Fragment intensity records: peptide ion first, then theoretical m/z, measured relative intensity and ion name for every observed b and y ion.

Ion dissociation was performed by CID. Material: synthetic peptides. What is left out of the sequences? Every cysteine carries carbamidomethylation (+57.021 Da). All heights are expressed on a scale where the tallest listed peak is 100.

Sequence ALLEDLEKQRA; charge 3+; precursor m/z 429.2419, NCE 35
    607.841/2.0% y10(2+)
    551.299/100.0% y9(2+)
    494.757/8.0% y8(2+)
    185.128/7.0% b2

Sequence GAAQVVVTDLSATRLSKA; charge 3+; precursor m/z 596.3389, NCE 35
    829.975/47.0% y16(2+)
    794.457/45.0% y15(2+)
    785.433/4.0% b16(2+)
    730.428/100.0% y14(2+)
    726.414/2.0% b8
    680.893/71.0% y13(2+)
    631.359/39.0% y12(2+)
    625.367/3.0% b7
    581.825/9.0% y11(2+)
    531.301/4.0% y10(2+)
    526.298/5.0% b6
    473.788/2.0% y9(2+)
    427.230/12.0% b5
    373.730/2.0% y7(2+)
    328.162/5.0% b4
    200.103/7.0% b3

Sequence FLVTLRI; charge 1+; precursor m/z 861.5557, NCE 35
    730.461/100.0% b6
    714.487/9.0% y6
    601.403/7.0% y5
    574.360/8.0% b5
    502.335/5.0% y4
    461.276/13.0% b4
    401.287/11.0% y3
    360.228/4.0% b3
    288.203/2.0% y2
    261.160/8.0% b2

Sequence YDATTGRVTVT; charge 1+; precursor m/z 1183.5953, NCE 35
    1064.537/13.0% b10
    1020.532/6.0% y10
    965.469/2.0% b9
    905.505/100.0% y9
    765.353/3.0% b7
    733.420/1.0% y7

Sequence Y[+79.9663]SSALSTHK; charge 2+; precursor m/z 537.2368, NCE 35
    927.361/100.0% b8
    830.437/5.0% y8
    743.405/34.0% y7
    656.373/55.0% y6
    585.336/3.0% y5
    489.138/11.0% b4
    472.251/5.0% y4
    464.184/5.0% b8(2+)
    418.101/30.0% b3
    415.722/15.0% y8(2+)
    385.219/1.0% y3
    372.206/15.0% y7(2+)
    331.069/32.0% b2

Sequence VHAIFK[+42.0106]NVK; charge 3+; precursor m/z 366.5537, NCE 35
    852.473/5.0% b7
    738.430/3.0% b6
    677.398/12.0% y5
    568.324/15.0% b5
    530.330/93.0% y4
    499.793/5.0% y8(2+)
    476.274/23.0% b8(2+)
    431.263/3.0% y7(2+)
    426.740/16.0% b7(2+)
    421.256/77.0% b4
    395.745/5.0% y6(2+)
    369.719/2.0% b6(2+)
    360.224/100.0% y3
    339.203/88.0% y5(2+)
    308.172/12.0% b3
    284.666/12.0% b5(2+)
    265.668/23.0% y4(2+)
    246.181/14.0% y2
    237.135/6.0% b2
    211.132/1.0% b4(2+)
    180.616/2.0% y3(2+)
    147.113/16.0% y1

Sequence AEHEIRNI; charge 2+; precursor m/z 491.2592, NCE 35
    781.432/5.0% y6
    736.374/2.0% b6
    644.373/16.0% y5
    580.273/3.0% b5
    515.330/12.0% y4
    467.188/8.0% b4
    455.741/9.0% y7(2+)
    425.712/16.0% b7(2+)
    402.246/7.0% y3
    391.219/100.0% y6(2+)
    368.690/2.0% b6(2+)
    338.146/5.0% b3
    246.145/2.0% y2
    201.087/2.0% b2

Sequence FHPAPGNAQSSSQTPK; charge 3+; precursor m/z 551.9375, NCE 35
    920.437/2.0% b9
    862.427/8.0% y8
    792.379/8.0% b8
    754.350/5.0% b15(2+)
    753.868/2.0% y15(2+)
    734.368/28.0% y7
    721.342/9.0% b7
    705.823/8.0% b14(2+)
    685.339/32.0% y14(2+)
    655.300/7.0% b13(2+)
    647.336/18.0% y6
    607.299/1.0% b6
    601.294/5.0% y12(2+)
    591.270/3.0% b12(2+)
    560.304/7.0% y5
    524.257/3.0% y10(2+)
    504.238/100.0% b10(2+)
    473.272/4.0% y4
    467.235/5.0% y9(2+)
    460.722/33.0% b9(2+)
    453.224/6.0% b4
    431.717/7.0% y8(2+)
    396.693/20.0% b8(2+)
    367.688/2.0% y7(2+)
    361.174/3.0% b7(2+)
    345.213/4.0% y3
    285.135/14.0% b2
    244.166/4.0% y2

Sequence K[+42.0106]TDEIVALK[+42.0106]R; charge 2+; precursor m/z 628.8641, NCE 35
    1086.615/8.0% y9
    1082.609/19.0% b9
    985.568/48.0% y8
    912.504/22.0% b8
    870.541/17.0% y7
    799.420/19.0% b7
    741.498/36.0% y6
    728.383/31.0% b6
    543.811/5.0% y9(2+)
    541.808/3.0% b9(2+)
    529.346/100.0% y4
    516.230/27.0% b4
    458.309/41.0% y3
    456.755/2.0% b8(2+)
    400.213/2.0% b7(2+)
    387.187/19.0% b3
    371.253/2.0% y6(2+)
    345.224/42.0% y2
    272.160/19.0% b2

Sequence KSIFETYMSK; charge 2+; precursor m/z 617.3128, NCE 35
    1105.523/100.0% y9
    1087.513/25.0% b9
    1018.491/35.0% y8
    1000.481/18.0% b8
    905.407/41.0% y7
    869.440/8.0% b7
    758.339/19.0% y6
    706.377/3.0% b6
    629.296/14.0% y5
    605.329/6.0% b5
    553.265/2.0% y9(2+)
    544.260/2.0% b9(2+)
    528.249/7.0% y4
    500.744/1.0% b8(2+)
    476.287/4.0% b4
    365.185/6.0% y3
    329.218/3.0% b3
    234.145/7.0% y2
    216.134/5.0% b2

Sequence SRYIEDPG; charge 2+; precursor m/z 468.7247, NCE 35
    764.357/100.0% b6
    693.309/5.0% y6
    649.330/33.0% b5
    520.288/13.0% b4
    431.209/27.0% b7(2+)
    417.162/9.0% y4
    407.204/2.0% b3
    382.682/3.0% b6(2+)
    288.119/28.0% y3
    244.140/4.0% b2
    173.092/50.0% y2